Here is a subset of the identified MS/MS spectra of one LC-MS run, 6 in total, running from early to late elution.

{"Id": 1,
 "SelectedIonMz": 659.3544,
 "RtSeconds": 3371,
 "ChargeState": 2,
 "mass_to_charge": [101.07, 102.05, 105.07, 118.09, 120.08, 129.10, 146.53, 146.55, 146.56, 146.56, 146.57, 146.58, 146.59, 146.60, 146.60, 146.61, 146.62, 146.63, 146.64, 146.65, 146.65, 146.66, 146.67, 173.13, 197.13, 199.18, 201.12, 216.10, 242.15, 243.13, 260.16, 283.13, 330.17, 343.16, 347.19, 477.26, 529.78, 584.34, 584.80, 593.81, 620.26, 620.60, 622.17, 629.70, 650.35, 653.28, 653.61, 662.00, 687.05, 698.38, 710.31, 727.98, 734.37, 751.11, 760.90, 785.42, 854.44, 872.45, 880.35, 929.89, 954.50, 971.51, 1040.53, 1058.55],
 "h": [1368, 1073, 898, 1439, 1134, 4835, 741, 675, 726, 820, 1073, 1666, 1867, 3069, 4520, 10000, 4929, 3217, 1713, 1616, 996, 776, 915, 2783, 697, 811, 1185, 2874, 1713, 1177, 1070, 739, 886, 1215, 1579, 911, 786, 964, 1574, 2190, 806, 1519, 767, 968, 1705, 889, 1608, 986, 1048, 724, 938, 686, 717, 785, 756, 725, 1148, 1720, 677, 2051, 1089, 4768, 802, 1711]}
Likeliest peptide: KLNDLNSSVSQL (secure)
Molecular formula: C55H96N16O21 | Error: +0.5 ppm | Matched intensity: 29% | Backbone bonds with an ion: 7 of 11 | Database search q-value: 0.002
What each peak is: 101.07 = imm(Q), 242.15 = y2-H2O, 243.13 = y2-NH3, 260.16 = y2, 330.17 = y3-NH3, 343.16 = internal LND, 347.19 = y3, 477.26 = b9-H2O^2+, 529.78 = b10^2+, 584.34 = b5, 584.80 = b11-H2O^2+, 593.81 = b11^2+, 650.35 = prec-H2O^2+, 698.38 = b6, 734.37 = y7, 785.42 = b7, 854.44 = b8-H2O, 872.45 = b8, 971.51 = b9, 1040.53 = b10-H2O, 1058.55 = b10

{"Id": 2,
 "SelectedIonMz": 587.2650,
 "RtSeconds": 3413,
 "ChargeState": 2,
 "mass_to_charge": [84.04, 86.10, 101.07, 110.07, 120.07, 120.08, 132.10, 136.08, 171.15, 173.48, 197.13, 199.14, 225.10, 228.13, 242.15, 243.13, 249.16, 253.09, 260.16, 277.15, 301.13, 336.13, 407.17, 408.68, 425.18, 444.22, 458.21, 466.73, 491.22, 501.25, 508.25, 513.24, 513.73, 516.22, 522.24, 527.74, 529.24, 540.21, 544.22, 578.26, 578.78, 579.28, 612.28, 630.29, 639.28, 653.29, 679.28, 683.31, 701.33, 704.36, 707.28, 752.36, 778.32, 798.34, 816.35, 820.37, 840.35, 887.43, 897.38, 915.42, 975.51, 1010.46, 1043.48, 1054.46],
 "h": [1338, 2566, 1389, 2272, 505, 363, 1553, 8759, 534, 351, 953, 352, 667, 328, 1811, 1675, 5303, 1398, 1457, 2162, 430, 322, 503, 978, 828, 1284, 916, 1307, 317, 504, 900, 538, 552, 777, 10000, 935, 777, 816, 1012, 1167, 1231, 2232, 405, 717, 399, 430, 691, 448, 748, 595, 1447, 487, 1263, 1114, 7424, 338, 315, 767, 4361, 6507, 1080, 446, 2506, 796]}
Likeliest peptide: YLGSFDHYAT (secure)
Molecular formula: C55H72N12O17 | Error: +1.4 ppm | Matched intensity: 31% | Backbone bonds with an ion: 6 of 9 | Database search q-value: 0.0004
What each peak is: 86.10 = imm(L/I), 110.07 = imm(H), 120.07 = y1, 120.08 = imm(F), 136.08 = imm(Y), 249.16 = a2, 277.15 = b2, 491.22 = y4, 527.74 = b9^2+, 578.26 = prec-H2O^2+, 820.37 = b7, 840.35 = y7, 897.38 = y8, 1010.46 = y9, 1054.46 = b9

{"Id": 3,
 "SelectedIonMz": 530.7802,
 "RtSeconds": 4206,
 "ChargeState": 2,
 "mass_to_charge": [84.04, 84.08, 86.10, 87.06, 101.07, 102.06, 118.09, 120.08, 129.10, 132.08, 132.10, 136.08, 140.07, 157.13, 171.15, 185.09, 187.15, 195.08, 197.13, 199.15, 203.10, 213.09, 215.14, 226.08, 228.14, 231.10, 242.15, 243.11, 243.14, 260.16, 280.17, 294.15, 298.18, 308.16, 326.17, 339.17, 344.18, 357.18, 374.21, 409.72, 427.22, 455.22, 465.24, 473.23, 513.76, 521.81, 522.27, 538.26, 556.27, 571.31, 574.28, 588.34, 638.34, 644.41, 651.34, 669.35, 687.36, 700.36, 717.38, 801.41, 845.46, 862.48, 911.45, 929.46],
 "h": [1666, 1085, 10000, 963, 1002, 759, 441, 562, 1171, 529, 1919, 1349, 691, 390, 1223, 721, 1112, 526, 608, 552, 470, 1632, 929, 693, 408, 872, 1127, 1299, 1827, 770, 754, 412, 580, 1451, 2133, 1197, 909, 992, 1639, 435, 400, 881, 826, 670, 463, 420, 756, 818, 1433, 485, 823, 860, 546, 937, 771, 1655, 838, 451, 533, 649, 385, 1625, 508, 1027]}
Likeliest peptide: ETIETINQL (secure)
Molecular formula: C45H77N11O18 | Error: +1.0 ppm | Matched intensity: 67% | Backbone bonds with an ion: 7 of 8 | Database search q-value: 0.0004
What each peak is: 84.04 = imm(E-H2O), 86.10 = imm(L/I), 87.06 = imm(N), 101.07 = imm(Q), 102.06 = a1, 132.10 = y1, 187.15 = internal TI-CO, 197.13 = internal TI-H2O, 203.10 = a2, 213.09 = b2-H2O, 215.14 = internal TI, 228.14 = internal IN, 231.10 = b2, 242.15 = y2-H2O, 243.11 = internal NQ, 243.14 = y2-NH3, 260.16 = y2, 326.17 = b3-H2O, 344.18 = b3, 357.18 = y3-NH3, 374.21 = y3, 455.22 = b4-H2O, 473.23 = b4, 522.27 = prec-NH3^2+, 556.27 = b5-H2O, 571.31 = y5-NH3, 574.28 = b5, 588.34 = y5, 669.35 = b6-H2O, 687.36 = b6, 700.36 = y6-NH3, 717.38 = y6, 801.41 = b7, 911.45 = b8-H2O, 929.46 = b8

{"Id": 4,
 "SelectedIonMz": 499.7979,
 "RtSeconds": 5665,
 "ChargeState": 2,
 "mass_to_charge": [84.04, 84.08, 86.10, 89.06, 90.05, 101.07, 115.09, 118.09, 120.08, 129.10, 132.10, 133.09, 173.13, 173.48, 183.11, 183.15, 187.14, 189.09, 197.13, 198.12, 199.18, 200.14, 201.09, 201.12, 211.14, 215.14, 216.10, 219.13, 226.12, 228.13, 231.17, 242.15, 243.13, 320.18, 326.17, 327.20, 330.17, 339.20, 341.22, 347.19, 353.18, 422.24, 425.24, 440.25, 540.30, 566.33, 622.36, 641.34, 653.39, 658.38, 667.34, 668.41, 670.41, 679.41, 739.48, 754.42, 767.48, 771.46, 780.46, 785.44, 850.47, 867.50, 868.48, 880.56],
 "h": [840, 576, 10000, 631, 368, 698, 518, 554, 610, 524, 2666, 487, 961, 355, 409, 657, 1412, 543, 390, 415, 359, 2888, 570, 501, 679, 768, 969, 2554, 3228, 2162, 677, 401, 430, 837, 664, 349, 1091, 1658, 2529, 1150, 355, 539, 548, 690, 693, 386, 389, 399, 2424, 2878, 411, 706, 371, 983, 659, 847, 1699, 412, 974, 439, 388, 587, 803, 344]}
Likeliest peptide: NLIPQITSI (secure)
Molecular formula: C45H79N11O14 | Error: +0.5 ppm | Matched intensity: 64% | Backbone bonds with an ion: 6 of 8 | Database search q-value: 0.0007
What each peak is: 84.04 = imm(Q-NH3), 86.10 = imm(L/I), 101.07 = imm(Q), 132.10 = y1, 183.15 = internal IP-CO, 187.14 = internal IT-CO, 189.09 = internal TS, 197.13 = internal IT-H2O, 198.12 = internal PQ-CO, 200.14 = a2, 201.12 = y2-H2O, 211.14 = internal IP, 215.14 = internal IT, 219.13 = y2, 226.12 = internal PQ, 228.13 = b2, 242.15 = internal QI, 320.18 = y3, 339.20 = internal IPQ, 341.22 = b3, 440.25 = internal PQIT, 566.33 = b5, 658.38 = y6, 679.41 = b6, 771.46 = y7, 780.46 = b7, 850.47 = b8-NH3, 867.50 = b8

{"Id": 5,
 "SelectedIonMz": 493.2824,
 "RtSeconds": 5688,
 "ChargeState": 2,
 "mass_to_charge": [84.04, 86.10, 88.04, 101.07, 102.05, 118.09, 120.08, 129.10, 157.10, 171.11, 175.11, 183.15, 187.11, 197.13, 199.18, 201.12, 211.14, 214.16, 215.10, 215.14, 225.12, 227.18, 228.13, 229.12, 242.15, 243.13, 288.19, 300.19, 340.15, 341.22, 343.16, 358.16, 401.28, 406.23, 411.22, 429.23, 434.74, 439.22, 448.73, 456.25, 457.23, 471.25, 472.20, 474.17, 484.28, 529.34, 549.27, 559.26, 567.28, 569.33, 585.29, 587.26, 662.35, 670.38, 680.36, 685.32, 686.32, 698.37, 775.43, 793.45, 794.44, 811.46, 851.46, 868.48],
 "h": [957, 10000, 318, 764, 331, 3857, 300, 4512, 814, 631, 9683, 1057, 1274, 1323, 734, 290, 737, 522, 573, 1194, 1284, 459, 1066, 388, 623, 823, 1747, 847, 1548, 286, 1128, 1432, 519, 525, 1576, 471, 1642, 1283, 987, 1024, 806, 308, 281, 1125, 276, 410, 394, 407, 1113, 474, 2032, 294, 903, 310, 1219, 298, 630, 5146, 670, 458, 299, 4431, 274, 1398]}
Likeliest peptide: ELDVQIIGV (secure)
Molecular formula: C44H76N10O15 | Error: +1.1 ppm | Matched intensity: 76% | Backbone bonds with an ion: 7 of 8 | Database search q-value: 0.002
What each peak is: 84.04 = imm(E-H2O), 86.10 = imm(L/I), 88.04 = imm(D), 101.07 = imm(Q), 102.05 = a1, 118.09 = y1, 157.10 = y2-H2O, 171.11 = internal IG, 175.11 = y2, 187.11 = internal DV-CO, 199.18 = internal II-CO, 201.12 = internal LD-CO, 214.16 = internal QI-CO, 215.10 = internal DV, 215.14 = a2, 225.12 = b2-H2O, 227.18 = internal II, 228.13 = internal VQ, 229.12 = internal LD, 242.15 = internal QI, 243.13 = b2, 288.19 = y3, 340.15 = b3-H2O, 341.22 = internal VQI, 343.16 = internal DVQ, 358.16 = b3, 401.28 = y4, 429.23 = a4, 439.22 = b4-H2O, 456.25 = internal LDVQ, 457.23 = b4, 484.28 = prec-H2O^2+, 529.34 = y5, 567.28 = b5-H2O, 585.29 = b5, 670.38 = a6, 680.36 = b6-H2O, 698.37 = b6, 793.45 = b7-H2O, 811.46 = b7, 868.48 = b8

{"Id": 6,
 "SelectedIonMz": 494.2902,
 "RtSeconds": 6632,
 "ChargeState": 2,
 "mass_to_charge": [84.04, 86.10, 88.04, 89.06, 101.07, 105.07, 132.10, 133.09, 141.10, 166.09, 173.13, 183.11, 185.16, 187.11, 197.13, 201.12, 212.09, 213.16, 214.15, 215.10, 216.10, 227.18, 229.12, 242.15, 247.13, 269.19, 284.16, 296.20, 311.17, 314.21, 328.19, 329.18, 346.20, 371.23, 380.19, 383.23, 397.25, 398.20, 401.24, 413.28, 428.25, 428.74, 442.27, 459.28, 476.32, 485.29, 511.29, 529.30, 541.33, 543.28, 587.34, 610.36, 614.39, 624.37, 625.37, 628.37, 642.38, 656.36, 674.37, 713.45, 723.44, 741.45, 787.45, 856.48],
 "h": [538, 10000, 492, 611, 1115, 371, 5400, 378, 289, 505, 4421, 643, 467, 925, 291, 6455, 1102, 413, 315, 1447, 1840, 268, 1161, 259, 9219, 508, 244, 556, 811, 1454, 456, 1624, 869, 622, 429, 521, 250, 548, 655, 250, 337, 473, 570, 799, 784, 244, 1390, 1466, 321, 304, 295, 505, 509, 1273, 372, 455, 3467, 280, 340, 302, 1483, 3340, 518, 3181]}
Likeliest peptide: SLLSQIVDL (secure)
Molecular formula: C44H78N10O15 | Error: +1.0 ppm | Matched intensity: 88% | Backbone bonds with an ion: 7 of 8 | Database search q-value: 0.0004
What each peak is: 84.04 = imm(Q-NH3), 86.10 = imm(L/I), 88.04 = imm(D), 101.07 = imm(Q), 132.10 = y1, 173.13 = a2, 183.11 = b2-H2O, 185.16 = internal IV-CO, 187.11 = internal VD-CO, 201.12 = b2, 213.16 = internal IV, 214.15 = internal QI-CO, 215.10 = internal VD, 216.10 = internal SQ, 227.18 = internal LL, 229.12 = y2-H2O, 242.15 = internal QI, 247.13 = y2, 296.20 = b3-H2O, 311.17 = internal LSQ-H2O, 314.21 = b3, 328.19 = y3-H2O, 329.18 = internal LSQ, 346.20 = y3, 383.23 = b4-H2O, 401.24 = b4, 428.25 = internal SQIV, 442.27 = internal LLSQ, 459.28 = y4, 485.29 = prec-H2O^2+, 511.29 = b5-H2O, 529.30 = b5, 587.34 = y5, 614.39 = a6, 624.37 = b6-H2O, 642.38 = b6, 656.36 = y6-H2O, 674.37 = y6, 713.45 = a7, 723.44 = b7-H2O, 741.45 = b7, 787.45 = y7, 856.48 = b8

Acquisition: Organism of origin: Homo sapiens. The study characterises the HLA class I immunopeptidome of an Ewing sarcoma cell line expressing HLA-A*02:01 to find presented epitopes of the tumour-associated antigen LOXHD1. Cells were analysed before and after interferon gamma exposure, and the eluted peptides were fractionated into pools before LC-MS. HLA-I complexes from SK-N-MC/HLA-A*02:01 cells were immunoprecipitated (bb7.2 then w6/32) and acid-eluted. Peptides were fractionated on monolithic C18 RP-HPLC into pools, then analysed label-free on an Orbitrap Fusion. Recorded for this sample: run type: fraction series; strain: SK-N-MC expressing HLA-A*02:01; material: cells; health: Ewing sarcoma; treatment: interferon gamma; dose: 100 IU/mL; time: 24 h; extract: HLA class I peptides (bb7.2 immunoprecipitation); fraction: 8. Digestion protocol: none (no protease). Spectra from Orbitrap Fusion, fragmentation method HCD.